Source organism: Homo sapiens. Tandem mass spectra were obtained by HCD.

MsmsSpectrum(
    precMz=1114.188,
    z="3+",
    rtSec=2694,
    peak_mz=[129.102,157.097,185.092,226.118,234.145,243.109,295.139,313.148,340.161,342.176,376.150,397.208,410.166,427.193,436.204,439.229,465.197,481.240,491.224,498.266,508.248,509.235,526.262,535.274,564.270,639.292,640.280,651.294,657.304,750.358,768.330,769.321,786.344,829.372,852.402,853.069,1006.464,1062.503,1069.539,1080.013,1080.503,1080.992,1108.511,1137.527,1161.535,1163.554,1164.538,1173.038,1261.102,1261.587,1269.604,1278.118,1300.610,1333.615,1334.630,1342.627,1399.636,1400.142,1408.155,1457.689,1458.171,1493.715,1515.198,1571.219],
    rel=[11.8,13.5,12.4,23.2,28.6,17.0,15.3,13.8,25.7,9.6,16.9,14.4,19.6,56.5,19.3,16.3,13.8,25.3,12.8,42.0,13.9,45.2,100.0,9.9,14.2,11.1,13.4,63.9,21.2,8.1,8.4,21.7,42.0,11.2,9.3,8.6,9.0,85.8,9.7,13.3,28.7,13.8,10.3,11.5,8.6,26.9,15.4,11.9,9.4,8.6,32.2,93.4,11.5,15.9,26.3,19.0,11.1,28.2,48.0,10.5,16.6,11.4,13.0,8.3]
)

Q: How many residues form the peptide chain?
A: 30 amino acid residues.

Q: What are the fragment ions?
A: 129.10 y1-H2O | 157.10 a2 | 185.09 b2 | 226.12 int(PQ) | 234.15 y2 | 243.11 int(QN) | 295.14 b3-H2O | 313.15 b3 | 340.16 int(PQN) | 342.18 int(QNV) | 397.21 int(PLAD) | 410.17 b4-NH3 | 427.19 b4 | 436.20 y4 | 439.23 int(PQNV) | 498.27 a5 | 508.25 b5-H2O | 509.24 b5-NH3 | 526.26 b5 | 564.27 y5 | 639.29 b6-H2O | 640.28 b6-NH3 | 651.29 y6 | 657.30 b6 | 750.36 y7 | 768.33 b7-H2O | 769.32 b7-NH3 | 786.34 b7 | 1006.46 y18++ | 1062.50 y10 | 1080.01 y19++ | 1080.50 b19-H2O++ | 1080.99 b19-NH3++ | 1108.51 parent-NH3+++ | 1137.53 y20++ | 1163.55 y11 | 1164.54 b11-H2O | 1173.04 y21++ | 1269.60 y23-NH3++ | 1278.12 y23++ | 1300.61 y12 | 1333.62 y24-H2O++ | 1342.63 y24++ | 1399.64 y25-NH3++ | 1400.14 y25-NH3++ iso1 | 1408.16 y25++ | 1457.69 y26++

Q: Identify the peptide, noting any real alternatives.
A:
1. SPQNVMEPLADFNLQNNQHTPNTVSQSDSK - firm, 99%

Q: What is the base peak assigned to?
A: That's b5 at m/z 526.262, in other words the first 5 residues (SPQNV), charge 1+.

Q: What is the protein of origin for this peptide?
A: tRNA (adenine(37)-N6)-methyltransferase (TRMO, Q9BU70), residues 165 to 194.